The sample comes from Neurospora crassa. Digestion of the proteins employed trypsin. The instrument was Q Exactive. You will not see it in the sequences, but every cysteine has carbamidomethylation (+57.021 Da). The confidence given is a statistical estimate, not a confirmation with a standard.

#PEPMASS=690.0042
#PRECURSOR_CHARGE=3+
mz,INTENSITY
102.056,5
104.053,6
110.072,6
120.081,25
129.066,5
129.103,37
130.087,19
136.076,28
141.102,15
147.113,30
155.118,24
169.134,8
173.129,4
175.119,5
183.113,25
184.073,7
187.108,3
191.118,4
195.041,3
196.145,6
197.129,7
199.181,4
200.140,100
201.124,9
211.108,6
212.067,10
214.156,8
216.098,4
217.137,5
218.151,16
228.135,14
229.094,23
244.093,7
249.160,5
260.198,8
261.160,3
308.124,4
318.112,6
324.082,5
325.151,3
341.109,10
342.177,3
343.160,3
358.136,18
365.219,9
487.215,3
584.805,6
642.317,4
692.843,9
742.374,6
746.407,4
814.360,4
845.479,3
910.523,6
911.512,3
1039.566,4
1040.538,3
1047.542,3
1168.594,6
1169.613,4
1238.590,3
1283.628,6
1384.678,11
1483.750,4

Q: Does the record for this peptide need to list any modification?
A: No, none to report.

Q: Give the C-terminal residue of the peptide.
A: Lysine, i.e. K.

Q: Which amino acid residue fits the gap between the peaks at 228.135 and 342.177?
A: Gap: 114.042 | Match: asparagine (N) | Residue mass: 114.043

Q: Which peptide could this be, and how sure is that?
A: NINNEVTDEEFRELFAK
Certainty: 99%

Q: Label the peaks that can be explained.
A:
| m/z | ion |
|---|---|
| 102.056 | immonium E |
| 120.081 | immonium F |
| 129.103 | y1-18 |
| 130.087 | y1-17 |
| 147.113 | y1 |
| 183.113 | y3(2+) |
| 200.140 | a2 |
| 201.124 | y2-17 |
| 211.108 | b2-17 |
| 216.098 | NE-28 internal |
| 218.151 | y2 |
| 228.135 | b2 |
| 229.094 | NN internal |
| 244.093 | NE internal |
| 261.160 | LF internal |
| 325.151 | b3-17 |
| 342.177 | b3 |
| 343.160 | NEV internal |
| 358.136 | NNE internal |
| 365.219 | y3 |
| 584.805 | y9(2+) |
| 642.317 | y10(2+) |
| 692.843 | y11(2+) |
| 742.374 | y12(2+) |
| 910.523 | y7 |
| 1039.566 | y8 |
| 1168.594 | y9 |
| 1283.628 | y10 |
| 1384.678 | y11 |
| 1483.750 | y12 |

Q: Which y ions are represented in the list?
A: y1, y2, y3, y7, y8, y9, y10, y11 and y12.

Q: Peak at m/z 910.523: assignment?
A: What appears at m/z 910.523 is y7, namely the last 7 residues (FRELFAK), charge 1+.